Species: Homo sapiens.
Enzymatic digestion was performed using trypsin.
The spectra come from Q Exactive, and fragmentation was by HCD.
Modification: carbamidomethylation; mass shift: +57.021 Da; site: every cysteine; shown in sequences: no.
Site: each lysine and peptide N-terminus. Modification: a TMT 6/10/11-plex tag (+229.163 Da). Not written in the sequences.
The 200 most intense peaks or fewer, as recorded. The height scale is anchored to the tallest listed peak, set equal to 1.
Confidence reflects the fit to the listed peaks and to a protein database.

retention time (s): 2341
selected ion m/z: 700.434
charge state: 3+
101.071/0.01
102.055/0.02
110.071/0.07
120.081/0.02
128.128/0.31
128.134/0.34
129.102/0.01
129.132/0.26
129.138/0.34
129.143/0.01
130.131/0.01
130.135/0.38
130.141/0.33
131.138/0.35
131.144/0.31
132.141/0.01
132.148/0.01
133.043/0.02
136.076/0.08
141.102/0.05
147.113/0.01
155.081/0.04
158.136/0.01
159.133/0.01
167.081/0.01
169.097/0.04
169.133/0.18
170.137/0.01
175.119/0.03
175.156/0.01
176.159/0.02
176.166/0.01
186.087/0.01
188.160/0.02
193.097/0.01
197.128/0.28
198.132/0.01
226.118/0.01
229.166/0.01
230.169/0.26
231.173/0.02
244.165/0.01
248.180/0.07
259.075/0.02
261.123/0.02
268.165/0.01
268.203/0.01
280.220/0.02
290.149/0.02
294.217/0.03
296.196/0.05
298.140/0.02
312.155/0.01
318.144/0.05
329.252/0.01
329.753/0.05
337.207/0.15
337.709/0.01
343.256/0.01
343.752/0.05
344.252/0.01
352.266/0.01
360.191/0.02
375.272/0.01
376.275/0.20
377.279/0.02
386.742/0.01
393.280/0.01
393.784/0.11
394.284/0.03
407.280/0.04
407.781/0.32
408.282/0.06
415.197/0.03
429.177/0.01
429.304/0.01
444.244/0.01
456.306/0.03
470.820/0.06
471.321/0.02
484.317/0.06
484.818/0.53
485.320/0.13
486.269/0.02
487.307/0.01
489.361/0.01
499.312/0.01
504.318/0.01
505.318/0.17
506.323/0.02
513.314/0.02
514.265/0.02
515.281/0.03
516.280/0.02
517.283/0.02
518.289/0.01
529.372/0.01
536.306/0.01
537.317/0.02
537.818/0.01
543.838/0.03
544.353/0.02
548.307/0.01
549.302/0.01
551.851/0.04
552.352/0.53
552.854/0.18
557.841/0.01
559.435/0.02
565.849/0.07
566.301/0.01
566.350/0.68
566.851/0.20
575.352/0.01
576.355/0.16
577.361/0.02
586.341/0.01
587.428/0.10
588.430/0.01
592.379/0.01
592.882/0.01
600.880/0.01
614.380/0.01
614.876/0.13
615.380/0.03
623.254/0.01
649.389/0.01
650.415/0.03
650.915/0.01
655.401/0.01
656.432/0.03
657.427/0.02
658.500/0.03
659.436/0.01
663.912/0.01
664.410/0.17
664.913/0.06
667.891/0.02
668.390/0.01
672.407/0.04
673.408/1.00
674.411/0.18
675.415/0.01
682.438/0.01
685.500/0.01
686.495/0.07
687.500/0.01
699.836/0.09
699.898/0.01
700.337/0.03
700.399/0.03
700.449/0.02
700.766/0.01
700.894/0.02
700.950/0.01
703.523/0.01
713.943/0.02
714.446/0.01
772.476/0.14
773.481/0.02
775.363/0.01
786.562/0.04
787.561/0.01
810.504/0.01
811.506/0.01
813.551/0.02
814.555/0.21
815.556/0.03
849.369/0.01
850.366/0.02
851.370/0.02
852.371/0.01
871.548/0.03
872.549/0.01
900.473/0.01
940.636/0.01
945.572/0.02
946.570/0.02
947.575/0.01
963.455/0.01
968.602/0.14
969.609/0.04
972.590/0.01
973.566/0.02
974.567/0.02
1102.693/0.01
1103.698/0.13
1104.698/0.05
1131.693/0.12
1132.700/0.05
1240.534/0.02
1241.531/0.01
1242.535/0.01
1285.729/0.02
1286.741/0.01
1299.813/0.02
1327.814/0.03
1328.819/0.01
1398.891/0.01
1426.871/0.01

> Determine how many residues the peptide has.
13 residues in total.

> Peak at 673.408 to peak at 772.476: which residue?
Measured gap 99.068 versus residue mass 99.068: a match to valine (V).

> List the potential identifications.
KVQPGYPVVPAEK (99%)

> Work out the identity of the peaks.
y(4) 673.408
b(6)++ 566.350
b(5)++ 484.818
reporter ion 130.135
reporter ion 131.138
reporter ion 129.138
reporter ion 128.134
reporter ion 130.141
b(3)++ 407.781
reporter ion 131.144
reporter ion 128.128
internal-PV 197.128
whole tag 230.169
reporter ion 129.132
b(3) 814.555
y(1) 376.275
b(6)++ M+1 566.851
y(4) M+1 674.411
internal-PV-CO 169.133
y(2) 505.318
b(8)++ 664.410
y(3) 576.355
y(4)++ 337.207
y(7) 968.602
y(5) 772.476
b(7)++ 614.876
a(6) 1103.698
b(5)++ M+1 485.320
b(6) 1131.693
b(1) 587.428
immonium Y 136.076
b(2) 686.495
b(8)++ M+1 664.913
b(3)++ M+1 408.282
internal-PVV 296.196
b(2)++ 343.752
internal-PA-CO 141.102
b(6) M+1 1132.700
internal-PGY 318.144
a(6) M+1 1104.698
a(3) 786.562
internal-PG 155.081
internal-PA 169.097
y(7) M+1 969.609
b(7)++ M+1 615.380
a(2) 658.500
b(3) M+1 815.556
b(8) 1327.814
b(1)++ 294.217
y(6) 871.548
b(4)++ 456.306
internal-PGYP 415.197
y(5) M+1 773.481
y(3) M+1 577.361
y(2) M+1 506.323
internal-PGYPV 514.265
b(9)++ 713.943
whole tag M+1 231.173
internal-PAE 298.140
internal-YP 261.123
immonium E 102.055
y(1) M+1 377.279
a(1) 559.435
y(10) 1285.729
a(8) 1299.813
internal-YPV 360.191
b(1) M+1 588.430
y(4)-H2O 655.401
internal-PV M+1 198.132
reporter ion 130.131
immonium Q 101.071
b(9)++ M+1 714.446
reporter ion M+1 132.141
b(6)-NH3++ 557.841
y(4)++ M+1 337.709
y(4) M+2 675.415
y(2)-H2O 487.307
y(5)++ 386.742
a(3) M+1 787.561
internal-VPA 268.165
b(2) M+1 687.500
b(8) M+1 1328.819
reporter ion 129.143
y(10) M+1 1286.741
reporter ion M+1 132.148
internal-PV-CO M+1 170.137
y(6) M+1 872.549
internal-QP 226.118
b(9) 1426.871
a(9) 1398.891
b(2)++ M+1 344.252

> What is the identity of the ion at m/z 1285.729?
Peak m/z 1285.729 -> y(10): the last 10 residues (PGYPVVPAEK), charge 1+.

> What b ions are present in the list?
b1, b2, b3, b4, b5, b6, b7, b8 and b9.